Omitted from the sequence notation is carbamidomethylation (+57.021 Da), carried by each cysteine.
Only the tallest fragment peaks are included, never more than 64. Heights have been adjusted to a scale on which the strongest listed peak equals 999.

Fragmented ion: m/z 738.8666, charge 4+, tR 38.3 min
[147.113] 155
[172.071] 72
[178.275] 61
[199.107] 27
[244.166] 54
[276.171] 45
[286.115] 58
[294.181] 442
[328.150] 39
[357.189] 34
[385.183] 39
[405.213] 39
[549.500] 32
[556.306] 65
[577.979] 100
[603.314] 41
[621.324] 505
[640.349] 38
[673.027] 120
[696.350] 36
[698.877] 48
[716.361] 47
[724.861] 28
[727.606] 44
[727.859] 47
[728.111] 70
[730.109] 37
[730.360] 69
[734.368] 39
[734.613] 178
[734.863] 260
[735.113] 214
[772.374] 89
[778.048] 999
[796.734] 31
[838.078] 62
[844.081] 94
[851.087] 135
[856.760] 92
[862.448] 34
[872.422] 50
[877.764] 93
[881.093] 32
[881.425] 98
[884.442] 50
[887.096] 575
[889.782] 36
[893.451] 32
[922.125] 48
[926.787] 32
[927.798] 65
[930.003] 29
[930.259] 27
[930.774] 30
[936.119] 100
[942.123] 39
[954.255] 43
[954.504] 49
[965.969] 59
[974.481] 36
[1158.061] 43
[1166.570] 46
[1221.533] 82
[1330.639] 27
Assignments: y1 +K = 147.113, y2 +F = 294.181, y5 +PTE = 621.324, y14^3+ = 577.979, y16^3+ +RE = 673.027, y20^3+ = 856.760, y21^3+ +V = 889.782, y22^3+ +N = 927.798, b2 +GN = 172.071, b3 +N = 286.115, b4 +V = 385.183, b10 = 1221.533, b19^2+ = 1166.570, b19^3+ = 778.048, b21^3+ +PT = 844.081, b22^3+ +E = 887.096, b23^3+ +F = 936.119, y2-H2O = 276.171, y3-H2O = 405.213, y5-H2O = 603.314, b19-NH3^2+ = 1158.061, a4 = 357.189, parent-H2O^4+ = 734.368, parent-NH3^4+ = 734.613, internal PT = 199.107, internal PTE = 328.150, parent-NH3^4+ iso1 = 734.863, parent-NH3^4+ iso2 = 735.113
Leading candidate: GNNVYCLDRECRPRVLTIDPTEFK
Assignment confidence: 90%
Next best: n/a
PTMs: only the fixed ones | Molecular formula: C126H202N38O40S2 | Monoisotopic mass: 2951.4382 Da | Precursor error: -0.3 ppm | Intensity explained: 72% | Observed mass: 2951.437 Da | Order not fixed by the main ion series: G1-N2, Y5-D8, R9-E10, C11-D19, P20-T21

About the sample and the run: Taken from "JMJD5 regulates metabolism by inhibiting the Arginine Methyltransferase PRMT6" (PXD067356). Species listed for the study: Homo sapiens and Mus musculus. Experimental condition: genotype: JMJD5 catalytically dead mutant. Peptides were generated by digestion with trypsin. Mass spectrometer Orbitrap Fusion Lumos, fragmentation HCD.